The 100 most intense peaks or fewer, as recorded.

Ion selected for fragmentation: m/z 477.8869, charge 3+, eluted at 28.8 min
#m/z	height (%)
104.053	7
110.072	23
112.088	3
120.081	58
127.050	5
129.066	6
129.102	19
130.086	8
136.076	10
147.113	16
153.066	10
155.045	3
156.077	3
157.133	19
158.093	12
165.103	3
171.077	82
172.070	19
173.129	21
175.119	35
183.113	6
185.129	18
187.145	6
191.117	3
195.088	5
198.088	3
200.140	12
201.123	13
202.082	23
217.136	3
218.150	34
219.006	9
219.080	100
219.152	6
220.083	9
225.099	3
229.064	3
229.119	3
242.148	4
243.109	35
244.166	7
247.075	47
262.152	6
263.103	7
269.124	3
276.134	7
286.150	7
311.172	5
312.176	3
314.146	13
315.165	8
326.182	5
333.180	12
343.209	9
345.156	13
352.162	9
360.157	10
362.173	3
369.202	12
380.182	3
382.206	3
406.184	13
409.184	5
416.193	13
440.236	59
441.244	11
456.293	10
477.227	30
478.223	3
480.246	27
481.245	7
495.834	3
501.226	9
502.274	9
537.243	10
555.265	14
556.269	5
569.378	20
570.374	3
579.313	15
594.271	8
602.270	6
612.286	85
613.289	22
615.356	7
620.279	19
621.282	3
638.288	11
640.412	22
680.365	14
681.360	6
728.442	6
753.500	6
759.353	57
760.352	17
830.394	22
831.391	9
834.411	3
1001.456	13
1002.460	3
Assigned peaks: 175.119 is y1 +R; 369.202 is y3 +GH; 440.236 is y4 +A; 555.265 is y5 +D; 612.286 is y6 +G; 759.353 is y7 +F; 380.182 is y7^2; 830.394 is y8 +A; 1001.456 is y10 +GN; 501.226 is y10^2; 247.075 is b2 +DM; 360.157 is b3 +L; 158.093 is y1-17; 594.271 is y6-18; 229.064 is b2-18; 219.080 is a2; 129.066 is internal AG; 157.133 is internal LA-28; 172.070 is internal GN; 185.129 is internal LA; 195.088 is internal GH; 242.148 is internal LAG; 243.109 is internal AGN; 276.134 is internal AFG; 314.146 is internal AGNA; 104.053 is imm. M; 110.072 is imm. H; 112.088 is imm. R-17; 120.081 is imm. F; 220.083 is a2+i; 441.244 is y4+i; 556.269 is y5+i; 613.289 is y6+i; 760.352 is y7+i; 831.391 is y8+i; 1002.460 is y10+i
Peptide candidates: {"DMLAGNAFGDAGHR": "99%"}
PTMs: none | Calculated mass: 1430.6361 Da | Precursor mass error: +1.9 ppm | Bond coverage: 10 of 13 | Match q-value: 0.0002 | Observed mass: 1430.639 Da

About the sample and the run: The proteins underwent trypsin digestion. Instrument: Q Exactive.